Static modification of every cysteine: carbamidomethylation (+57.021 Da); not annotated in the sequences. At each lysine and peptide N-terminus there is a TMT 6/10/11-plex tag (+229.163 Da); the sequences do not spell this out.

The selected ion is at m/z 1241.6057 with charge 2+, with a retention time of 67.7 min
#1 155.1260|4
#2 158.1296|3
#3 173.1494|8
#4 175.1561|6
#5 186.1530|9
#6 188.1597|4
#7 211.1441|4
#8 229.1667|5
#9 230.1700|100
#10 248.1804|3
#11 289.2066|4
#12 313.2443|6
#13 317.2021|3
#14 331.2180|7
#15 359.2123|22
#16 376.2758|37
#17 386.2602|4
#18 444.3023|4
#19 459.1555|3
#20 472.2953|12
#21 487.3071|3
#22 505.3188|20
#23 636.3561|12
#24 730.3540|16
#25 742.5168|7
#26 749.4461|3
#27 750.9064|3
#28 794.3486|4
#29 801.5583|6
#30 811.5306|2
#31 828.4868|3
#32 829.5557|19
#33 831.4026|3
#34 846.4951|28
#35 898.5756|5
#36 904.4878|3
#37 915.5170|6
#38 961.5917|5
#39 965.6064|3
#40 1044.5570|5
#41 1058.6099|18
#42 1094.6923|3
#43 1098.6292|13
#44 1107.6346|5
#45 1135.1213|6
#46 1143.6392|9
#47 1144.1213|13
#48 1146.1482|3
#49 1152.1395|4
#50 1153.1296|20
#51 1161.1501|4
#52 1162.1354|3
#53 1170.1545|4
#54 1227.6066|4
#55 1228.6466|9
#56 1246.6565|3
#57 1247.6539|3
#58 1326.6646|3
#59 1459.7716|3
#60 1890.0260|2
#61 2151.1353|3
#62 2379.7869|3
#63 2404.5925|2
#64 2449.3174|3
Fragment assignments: 376.2758 = y1 +K; 505.3188 = y2 +E; 636.3561 = y3 +M; 749.4461 = y4 +L; 846.4951 = y5 +P; 359.2123 = b1 +E; 472.2953 = b2 +I; 829.5557 = b3 +K; 487.3071 = y2-H2O; 828.4868 = y5-H2O; 915.5170 = y6-H3PO4; 1044.5570 = y7-H3PO4; 1228.6466 = y9-H3PO4; 1058.6099 = b5-H3PO4; 331.2180 = a1; 444.3023 = a2; 801.5583 = a3; 230.1700 = cleaved tag
Top hit: EIKCS[Phospho]PSES[Phospho]PLMEK
Posterior probability: 98%
Mods: phosphorylation on S5 and phosphorylation on S9
Mass error: +2.5 ppm
Bond coverage: 8 of 13
Precursor neutral mass: 2481.197 Da
Order not shown by the fragments: C4-S9

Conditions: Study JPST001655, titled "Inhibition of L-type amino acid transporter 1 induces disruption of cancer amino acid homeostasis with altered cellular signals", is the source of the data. The sample was prepared from Homo sapiens. The sample: material: biliary tract cancer cells; strain: KKU-100; time: 15 min; extract: Fe(III)-IMAC phosphopeptide enrichment. The proteins were cleaved with trypsin. Instrument = Q Exactive.